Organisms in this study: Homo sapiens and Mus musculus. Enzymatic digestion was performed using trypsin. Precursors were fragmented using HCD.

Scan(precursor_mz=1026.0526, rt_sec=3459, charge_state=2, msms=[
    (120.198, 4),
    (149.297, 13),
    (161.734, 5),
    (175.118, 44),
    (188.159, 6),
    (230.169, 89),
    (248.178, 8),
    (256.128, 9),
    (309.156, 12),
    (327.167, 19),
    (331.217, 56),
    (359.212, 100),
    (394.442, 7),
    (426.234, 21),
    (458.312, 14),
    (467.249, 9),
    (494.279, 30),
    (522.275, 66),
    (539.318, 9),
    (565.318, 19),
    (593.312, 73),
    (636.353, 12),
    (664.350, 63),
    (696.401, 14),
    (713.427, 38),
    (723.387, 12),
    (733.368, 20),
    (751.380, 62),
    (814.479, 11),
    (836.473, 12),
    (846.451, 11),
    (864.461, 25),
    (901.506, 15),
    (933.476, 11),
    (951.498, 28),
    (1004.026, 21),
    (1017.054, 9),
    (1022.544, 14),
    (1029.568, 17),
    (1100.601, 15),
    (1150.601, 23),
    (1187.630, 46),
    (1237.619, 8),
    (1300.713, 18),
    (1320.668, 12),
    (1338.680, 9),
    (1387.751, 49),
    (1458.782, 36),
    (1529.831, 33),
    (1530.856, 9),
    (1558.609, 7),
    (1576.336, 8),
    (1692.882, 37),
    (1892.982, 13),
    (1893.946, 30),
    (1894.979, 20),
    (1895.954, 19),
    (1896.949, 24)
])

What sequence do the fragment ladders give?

Precursor m/z = 1026.0526, charge = 2+, neutral mass = 2050.091 Da.

y series | from C-terminus | start H2O + H+ (19.018):
y1 175.118: +156.100 = R
y? 458.312: +283.194 = a gap (residues unknown)
y? 713.427: +255.115 = a gap (residues unknown)
y? 814.479: +101.052 = T
y? 901.506: +87.027 = S
y? 1029.568: +128.062 = Q
y? 1100.601: +71.033 = A
y? 1187.630: +87.029 = S
y? 1300.713: +113.083 = L/I
y? 1387.751: +87.038 = S
y? 1458.782: +71.031 = A
y? 1529.831: +71.049 = A
y? 1692.882: +163.051 = Y
Final y -> MH+: 358.22 = E with the terminal +229.16

The b ladder begins at 1.007 (a proton) and is read from the N-terminus:
b1 359.212: +358.205 = E with the terminal +229.16
b2 522.275: +163.063 = Y
b3 593.312: +71.037 = A
b4 664.350: +71.038 = A
b5 751.380: +87.030 = S
b6 864.461: +113.081 = L/I
b7 951.498: +87.037 = S
b8 1022.544: +71.046 = A
b9 1150.601: +128.057 = Q
b10 1237.619: +87.018 = S
b11 1338.680: +101.061 = T

Reading, N- to C-terminus: (tmt)-EYAASLSAQST[255.115 Da][283.194 Da]R (unresolved stretches are given as masses). I and L are not distinguished.

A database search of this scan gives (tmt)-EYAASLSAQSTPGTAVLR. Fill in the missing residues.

PGT accounts for the 255.115 gap (calc. 255.122).
AVL accounts for the 283.194 gap (calc. 283.190).
Whole peptide: calculated 2050.090 Da, measured 2050.091.

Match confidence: 0.99
Marked peaks: y1 (175.12), cleaved tag (230.17), internal TPG (256.13), internal PGTA (327.17), a1 (331.22), b1 (359.21), internal PGTAV (426.23), y4 (458.31), a2 (494.28), b2 (522.28), internal PGTAVL (539.32), a3 (565.32), b3 (593.31), a4 (636.35), b4 (664.35), y7-NH3 (696.40), y7 (713.43), a5 (723.39), b5-H2O (733.37), b5 (751.38), y8 (814.48), a6 (836.47), b6-H2O (846.45), b6 (864.46), y9 (901.51), b7-H2O (933.48), b7 (951.50), prec-H2O²⁺ (1017.05), b8 (1022.54), y10 (1029.57), y11 (1100.60), b9 (1150.60), y12 (1187.63), b10 (1237.62), y13 (1300.71), b11-H2O (1320.67), b11 (1338.68), y14 (1387.75), y15 (1458.78), y16 (1529.83), y17 (1692.88)